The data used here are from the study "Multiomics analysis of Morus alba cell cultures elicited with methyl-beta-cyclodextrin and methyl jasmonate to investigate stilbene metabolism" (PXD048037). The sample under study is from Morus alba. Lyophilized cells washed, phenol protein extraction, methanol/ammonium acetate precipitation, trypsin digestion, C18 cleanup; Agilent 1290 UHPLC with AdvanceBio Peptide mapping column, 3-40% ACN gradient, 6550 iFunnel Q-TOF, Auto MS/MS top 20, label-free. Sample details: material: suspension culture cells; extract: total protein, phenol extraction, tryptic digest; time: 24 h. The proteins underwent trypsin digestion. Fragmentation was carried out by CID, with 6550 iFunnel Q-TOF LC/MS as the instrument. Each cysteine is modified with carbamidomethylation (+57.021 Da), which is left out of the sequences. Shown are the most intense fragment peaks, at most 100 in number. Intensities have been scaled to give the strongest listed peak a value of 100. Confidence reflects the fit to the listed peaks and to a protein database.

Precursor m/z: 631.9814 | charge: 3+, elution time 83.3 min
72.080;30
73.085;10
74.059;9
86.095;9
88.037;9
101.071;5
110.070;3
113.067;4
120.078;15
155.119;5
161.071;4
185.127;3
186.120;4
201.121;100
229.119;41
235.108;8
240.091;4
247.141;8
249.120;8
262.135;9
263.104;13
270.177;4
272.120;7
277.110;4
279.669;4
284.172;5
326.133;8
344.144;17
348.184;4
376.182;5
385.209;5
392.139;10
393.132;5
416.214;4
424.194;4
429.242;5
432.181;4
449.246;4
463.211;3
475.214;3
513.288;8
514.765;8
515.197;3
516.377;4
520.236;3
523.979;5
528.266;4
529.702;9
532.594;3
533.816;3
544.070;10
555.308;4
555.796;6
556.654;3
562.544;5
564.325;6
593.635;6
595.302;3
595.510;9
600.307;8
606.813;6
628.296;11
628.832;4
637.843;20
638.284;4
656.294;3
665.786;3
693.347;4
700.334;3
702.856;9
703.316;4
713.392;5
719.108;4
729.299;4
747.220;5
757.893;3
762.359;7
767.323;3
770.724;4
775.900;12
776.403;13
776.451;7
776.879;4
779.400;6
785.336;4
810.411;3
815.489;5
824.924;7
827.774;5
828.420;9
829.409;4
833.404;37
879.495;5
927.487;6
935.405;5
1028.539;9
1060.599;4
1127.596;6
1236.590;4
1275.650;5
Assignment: DLDFEFVTVDLSTGAHK, probability 0.99
Molecular formula: C85H128N20O29
Monoisotopic mass: 1892.9156 Da
Error: +3.6 ppm
Explained intensity: 56%
Bonds covered: 13 of 16
Protein match: glutathione transferase (L484_009076, W9QLQ7)
Location: 26-42
Neutral mass: 1892.922 Da
Order taken from the database: F4-E5, T13-A15
Fragment assignments: immonium V 72.080 | y1^2+ 74.059 | immonium L/I 86.095 | immonium H 110.070 | immonium F 120.078 | a2 201.121 | b2 229.119 | internal DF-28 235.108 | internal FV 247.141 | internal DF 263.104 | y2 284.172 | b3-18 326.133 | b3 344.144 | y5 513.288 | y10^2+ 514.765 | y11-18^2+ 555.308 | y11-17^2+ 555.796 | y16^3+ 593.635 | y6 600.307 | y12-18^2+ 628.832 | y12^2+ 637.843 | y13-18^2+ 693.347 | y7 713.392 | b6 767.323 | y14^2+ 775.900 | y14^2+ M+1 776.403 | y8-18 810.411 | y8 828.420 | y15^2+ 833.404 | y9 927.487 | y10 1028.539 | y11 1127.596